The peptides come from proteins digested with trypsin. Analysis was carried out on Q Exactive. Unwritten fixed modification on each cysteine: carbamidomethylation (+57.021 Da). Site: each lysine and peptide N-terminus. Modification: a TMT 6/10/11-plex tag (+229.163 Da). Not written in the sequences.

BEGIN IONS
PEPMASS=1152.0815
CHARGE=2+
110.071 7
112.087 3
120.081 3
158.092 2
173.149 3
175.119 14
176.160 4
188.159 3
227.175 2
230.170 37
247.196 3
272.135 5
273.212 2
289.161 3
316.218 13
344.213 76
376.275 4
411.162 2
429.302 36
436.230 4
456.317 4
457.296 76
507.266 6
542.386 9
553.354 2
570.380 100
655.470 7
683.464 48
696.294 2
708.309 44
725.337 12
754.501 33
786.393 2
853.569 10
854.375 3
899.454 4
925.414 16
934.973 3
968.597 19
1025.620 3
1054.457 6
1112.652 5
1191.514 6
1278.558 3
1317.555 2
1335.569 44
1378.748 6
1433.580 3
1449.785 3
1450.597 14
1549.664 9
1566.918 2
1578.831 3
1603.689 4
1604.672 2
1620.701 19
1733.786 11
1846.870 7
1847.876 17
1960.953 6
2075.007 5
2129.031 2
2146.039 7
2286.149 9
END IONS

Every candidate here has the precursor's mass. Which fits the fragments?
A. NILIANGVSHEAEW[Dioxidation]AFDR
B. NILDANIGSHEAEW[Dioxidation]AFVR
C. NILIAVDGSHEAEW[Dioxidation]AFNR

Answer: C (NILIAVDGSHEAEW[Dioxidation]AFNR). Series b and y, matched ions: 11 for A, 7 for B and 29 for C.

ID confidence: strong, 90%
Explained peaks: 175.119 y(1), 289.161 y(2), 436.230 y(3), 507.266 y(4), 725.337 y(5), 854.375 y(6), 925.414 y(7), 1054.457 y(8), 1191.514 y(9), 1278.558 y(10), 1335.569 y(11), 1450.597 y(12), 1549.664 y(13), 1620.701 y(14), 1733.786 y(15), 1846.870 y(16), 344.213 b(1), 457.296 b(2), 570.380 b(3), 683.464 b(4), 754.501 b(5), 853.569 b(6), 968.597 b(7), 1025.620 b(8), 1112.652 b(9), 1378.748 b(11), 1449.785 b(12), 1578.831 b(13), 2129.031 b(17), 158.092 y(1)-NH3, 272.135 y(2)-NH3, 708.309 y(5)-NH3, 1317.555 y(11)-H2O, 1433.580 y(12)-NH3, 553.354 b(3)-NH3, 316.218 a(1), 429.302 a(2), 542.386 a(3), 655.470 a(4), 227.175 internal-IL, 411.162 internal-GSHE, 110.071 imm. H, 112.087 imm. R-NH3, 120.081 imm. F, 230.170 whole tag